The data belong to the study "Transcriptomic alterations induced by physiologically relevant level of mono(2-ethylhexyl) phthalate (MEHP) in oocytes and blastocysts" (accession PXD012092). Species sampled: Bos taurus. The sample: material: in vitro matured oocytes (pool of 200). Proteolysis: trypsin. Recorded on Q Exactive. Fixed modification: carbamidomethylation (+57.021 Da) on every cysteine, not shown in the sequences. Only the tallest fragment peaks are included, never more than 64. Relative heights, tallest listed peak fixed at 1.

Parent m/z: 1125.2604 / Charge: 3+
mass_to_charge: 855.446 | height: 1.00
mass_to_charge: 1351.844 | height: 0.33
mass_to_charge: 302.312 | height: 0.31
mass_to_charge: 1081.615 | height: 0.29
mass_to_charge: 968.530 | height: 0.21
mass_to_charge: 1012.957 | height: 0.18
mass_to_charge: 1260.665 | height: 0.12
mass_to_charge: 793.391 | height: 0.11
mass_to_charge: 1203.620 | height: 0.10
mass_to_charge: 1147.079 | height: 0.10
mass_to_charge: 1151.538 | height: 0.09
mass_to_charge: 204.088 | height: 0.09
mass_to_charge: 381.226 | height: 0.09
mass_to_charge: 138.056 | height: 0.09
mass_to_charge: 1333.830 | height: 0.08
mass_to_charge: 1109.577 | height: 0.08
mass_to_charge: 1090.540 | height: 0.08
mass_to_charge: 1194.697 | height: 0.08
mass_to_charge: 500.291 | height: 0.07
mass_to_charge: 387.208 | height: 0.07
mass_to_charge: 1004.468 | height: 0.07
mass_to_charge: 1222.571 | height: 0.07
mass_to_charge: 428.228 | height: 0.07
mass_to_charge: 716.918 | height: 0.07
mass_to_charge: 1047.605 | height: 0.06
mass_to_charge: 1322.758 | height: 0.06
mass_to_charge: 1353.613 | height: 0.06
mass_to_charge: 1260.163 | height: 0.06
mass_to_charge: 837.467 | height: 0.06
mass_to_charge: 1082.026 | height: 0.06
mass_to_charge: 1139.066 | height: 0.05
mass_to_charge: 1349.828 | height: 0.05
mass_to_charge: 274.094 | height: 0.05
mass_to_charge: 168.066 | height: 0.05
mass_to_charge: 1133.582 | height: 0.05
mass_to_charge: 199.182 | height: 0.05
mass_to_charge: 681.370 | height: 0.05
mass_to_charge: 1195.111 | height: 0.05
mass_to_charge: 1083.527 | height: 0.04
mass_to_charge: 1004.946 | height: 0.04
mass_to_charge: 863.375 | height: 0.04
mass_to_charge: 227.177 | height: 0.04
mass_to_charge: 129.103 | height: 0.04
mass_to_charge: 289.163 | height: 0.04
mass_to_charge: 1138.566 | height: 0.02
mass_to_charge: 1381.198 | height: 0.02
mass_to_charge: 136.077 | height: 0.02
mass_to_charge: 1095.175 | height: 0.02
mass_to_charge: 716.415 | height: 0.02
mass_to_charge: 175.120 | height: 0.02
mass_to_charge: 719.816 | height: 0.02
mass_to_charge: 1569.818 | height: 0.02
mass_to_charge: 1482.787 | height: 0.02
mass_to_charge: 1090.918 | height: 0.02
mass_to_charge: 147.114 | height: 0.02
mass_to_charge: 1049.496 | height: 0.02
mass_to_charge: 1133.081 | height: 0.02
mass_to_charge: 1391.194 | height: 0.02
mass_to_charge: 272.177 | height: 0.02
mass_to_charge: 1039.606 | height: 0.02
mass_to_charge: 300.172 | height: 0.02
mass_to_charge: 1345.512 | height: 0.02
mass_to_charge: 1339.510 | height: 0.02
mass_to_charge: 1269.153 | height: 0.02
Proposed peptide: IICILSHPIKNTNDANSCQIIIPQNQVNR 99%
Cleavages seen: 15 of 28
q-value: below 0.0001
Species: Bos taurus
Measured neutral mass: 3372.759 Da
Peak annotations: 175.120 [y1], 289.163 [y2], 855.446 [y7], 428.228 [y7²⁺], 968.530 [y8], 1081.615 [y9], 1194.697 [y10], 1322.758 [y11], 1482.787 [y12], 1569.818 [y13], 1269.153 [y22²⁺], 1381.198 [y24²⁺], 227.177 [b2], 387.208 [b3], 500.291 [b4], 837.467 [b7], 1047.605 [b9], 1090.540 [b19²⁺], 1147.079 [b20²⁺], 1203.620 [b21²⁺], 1260.163 [b22²⁺], 1082.026 [b19-NH3²⁺], 1138.566 [b20-NH3²⁺], 1195.111 [b21-NH3²⁺], 199.182 [a2], 1139.066 [b20-NH3²⁺ 13C], 1260.665 [b22²⁺ 13C]